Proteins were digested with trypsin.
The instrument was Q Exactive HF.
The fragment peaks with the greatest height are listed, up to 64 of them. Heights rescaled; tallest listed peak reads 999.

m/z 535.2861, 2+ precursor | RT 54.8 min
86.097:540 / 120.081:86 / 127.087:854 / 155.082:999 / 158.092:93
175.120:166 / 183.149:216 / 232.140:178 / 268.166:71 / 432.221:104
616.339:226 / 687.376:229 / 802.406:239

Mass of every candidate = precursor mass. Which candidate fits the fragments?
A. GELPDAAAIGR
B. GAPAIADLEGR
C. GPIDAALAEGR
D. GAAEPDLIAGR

Answer: C, GPIDAALAEGR. In terms of matched b and y ions, the counts are 2 for A, 2 for B, 8 for C and 2 for D.

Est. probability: 99%
Interpreted peaks: 155.08 b2, 127.09 a2, 86.10 immonium L/I, 802.41 y8, 687.38 y7, 616.34 y6, 232.14 y2, 175.12 y1, 432.22 y4, 158.09 y1-NH3, 268.17 b3